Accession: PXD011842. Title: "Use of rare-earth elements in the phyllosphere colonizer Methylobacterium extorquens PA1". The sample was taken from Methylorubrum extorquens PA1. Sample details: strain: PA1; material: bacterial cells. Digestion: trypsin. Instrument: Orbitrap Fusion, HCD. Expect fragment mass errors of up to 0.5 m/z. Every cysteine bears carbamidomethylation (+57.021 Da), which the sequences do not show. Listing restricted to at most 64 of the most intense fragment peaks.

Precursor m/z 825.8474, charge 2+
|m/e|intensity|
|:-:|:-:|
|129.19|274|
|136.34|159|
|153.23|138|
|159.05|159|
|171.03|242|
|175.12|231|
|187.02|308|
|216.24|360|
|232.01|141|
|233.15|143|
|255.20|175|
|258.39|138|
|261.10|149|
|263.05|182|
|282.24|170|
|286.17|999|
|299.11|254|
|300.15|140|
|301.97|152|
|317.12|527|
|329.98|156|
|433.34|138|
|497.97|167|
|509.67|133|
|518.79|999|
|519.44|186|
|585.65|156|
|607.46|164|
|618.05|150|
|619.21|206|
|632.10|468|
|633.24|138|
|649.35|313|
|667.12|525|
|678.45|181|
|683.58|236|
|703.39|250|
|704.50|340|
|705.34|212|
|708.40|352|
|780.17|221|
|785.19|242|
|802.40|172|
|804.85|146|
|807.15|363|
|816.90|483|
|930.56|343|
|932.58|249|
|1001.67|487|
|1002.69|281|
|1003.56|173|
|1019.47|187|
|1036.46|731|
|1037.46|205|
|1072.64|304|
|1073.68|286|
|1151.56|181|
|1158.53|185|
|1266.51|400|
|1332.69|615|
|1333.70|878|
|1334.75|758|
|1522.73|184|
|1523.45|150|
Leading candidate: GEVVDDPCTACSGAGR
Estimated confidence: 99%
Close rivals: none in contention
Modified residues: only the fixed ones | Chemical formula: C63H103N21O27S2 | Calculated mass: 1649.6774 Da | Precursor mass error: +1.7 ppm | Matched intensity: 30% | Bonds covered: 9 of 15 | Taxon: Methylorubrum extorquens
Fragment assignments:
y1	175.12
y2	232.01
y6	607.46
y7	678.45
y10	1036.46
y10++	518.79
y11	1151.56
y12	1266.51
y13++	683.58
b2	187.02
b3	286.17
y10-NH3	1019.47
a2	159.05
parent-H2O++	816.90
y10 M+1	1037.46